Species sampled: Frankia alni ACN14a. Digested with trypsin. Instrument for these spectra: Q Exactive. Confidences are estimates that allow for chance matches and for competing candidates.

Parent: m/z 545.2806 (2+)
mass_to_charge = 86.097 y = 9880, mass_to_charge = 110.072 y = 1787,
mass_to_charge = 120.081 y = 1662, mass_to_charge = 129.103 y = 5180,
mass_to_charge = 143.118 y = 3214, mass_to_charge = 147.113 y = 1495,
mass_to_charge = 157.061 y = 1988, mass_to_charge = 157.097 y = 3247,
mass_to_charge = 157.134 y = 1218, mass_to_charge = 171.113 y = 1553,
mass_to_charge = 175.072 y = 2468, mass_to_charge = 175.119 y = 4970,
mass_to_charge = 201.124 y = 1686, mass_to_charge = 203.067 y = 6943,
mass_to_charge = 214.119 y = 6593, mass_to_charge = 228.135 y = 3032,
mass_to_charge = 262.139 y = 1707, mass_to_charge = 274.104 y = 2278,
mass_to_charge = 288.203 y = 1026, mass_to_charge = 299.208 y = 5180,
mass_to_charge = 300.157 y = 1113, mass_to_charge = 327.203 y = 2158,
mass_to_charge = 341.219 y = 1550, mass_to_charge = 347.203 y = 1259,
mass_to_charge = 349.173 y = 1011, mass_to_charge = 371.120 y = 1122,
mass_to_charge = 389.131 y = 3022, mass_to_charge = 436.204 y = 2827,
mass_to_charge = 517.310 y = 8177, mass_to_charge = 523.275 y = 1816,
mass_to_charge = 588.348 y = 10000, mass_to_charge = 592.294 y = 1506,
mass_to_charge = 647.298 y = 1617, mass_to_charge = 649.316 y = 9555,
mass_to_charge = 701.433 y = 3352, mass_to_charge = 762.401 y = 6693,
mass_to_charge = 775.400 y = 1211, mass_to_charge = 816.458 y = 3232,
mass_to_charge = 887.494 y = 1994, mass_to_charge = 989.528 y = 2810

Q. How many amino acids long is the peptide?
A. The peptide is 11 residues long.

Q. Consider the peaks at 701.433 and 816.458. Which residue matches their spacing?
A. Between the peaks lies a gap of 115.025, matching aspartate (D), for which the residue mass is 115.027.

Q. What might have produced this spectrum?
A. {"SDADLAGLTAR": "almost certain, 99%"}

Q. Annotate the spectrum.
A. 175.119 (y1), 347.203 (y3), 517.310 (y5), 588.348 (y6), 701.433 (y7), 816.458 (y8), 887.494 (y9), 203.067 (b2), 274.104 (b3), 389.131 (b4), 371.120 (b4-H2O), 175.072 (a2), 143.118 (internal GL-CO), 171.113 (internal GL), 300.157 (internal ADL), 86.097 (immonium L/I)